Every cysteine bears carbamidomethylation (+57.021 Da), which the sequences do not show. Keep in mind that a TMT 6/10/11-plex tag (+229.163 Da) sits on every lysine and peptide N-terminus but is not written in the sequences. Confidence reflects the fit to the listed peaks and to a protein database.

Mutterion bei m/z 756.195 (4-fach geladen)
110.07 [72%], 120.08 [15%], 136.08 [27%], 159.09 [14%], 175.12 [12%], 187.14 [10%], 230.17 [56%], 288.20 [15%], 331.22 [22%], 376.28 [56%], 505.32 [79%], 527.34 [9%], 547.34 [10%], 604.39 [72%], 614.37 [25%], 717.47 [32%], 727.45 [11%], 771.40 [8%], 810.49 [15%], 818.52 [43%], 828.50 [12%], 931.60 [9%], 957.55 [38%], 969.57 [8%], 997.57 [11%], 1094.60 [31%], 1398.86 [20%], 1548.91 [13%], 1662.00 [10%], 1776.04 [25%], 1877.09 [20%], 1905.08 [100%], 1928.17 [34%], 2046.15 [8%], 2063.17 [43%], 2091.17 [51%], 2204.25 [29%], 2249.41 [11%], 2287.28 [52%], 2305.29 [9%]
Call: TPVSITEHPKINEWLTLVEK (99%)
Mods: only the fixed ones
Monoisotopic mass: 3020.7519 Da
Matched intensity: 87%
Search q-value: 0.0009
Protein: Cytoplasmic dynein 1 heavy chain 1 (DYNC1H1, Q14204)
Position in protein: 1688-1707
Organism: Homo sapiens
Observed mass: 3020.751 Da
Stretches of unproven order: P2-V3, P9-K10
Annotated peaks: y1 376.28; y2 505.32; y3 604.39; y4 717.47; y5 818.52; y6 931.60; y12 1928.17; b1 331.22; b3 527.34; b4 614.37; b5 727.45; b6 828.50; b7 957.55; b8 1094.60; b10 1548.91; b11 1662.00; b12 1776.04; b13 1905.08; b14 2091.17; b15 2204.25; b16 2305.29; b6-H2O 810.49; b16-H2O 2287.28; a13 1877.09; a14 2063.17; internal PKINEW 997.57; immonium H 110.07; immonium W 159.09; cleaved tag 230.17

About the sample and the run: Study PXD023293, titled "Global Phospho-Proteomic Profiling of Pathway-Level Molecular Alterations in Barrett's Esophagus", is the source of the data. Sample organism: Homo sapiens. Recorded for this sample: material: esophageal biopsy; multiplexed: Barrett's esophagus, paired adjacent normal and non-Barrett's control biopsies. Proteolysis: trypsin. The experiment used Q Exactive HF-X as its mass spectrometer. Fragments with a clear isotope pattern were recalculated as singly charged ions.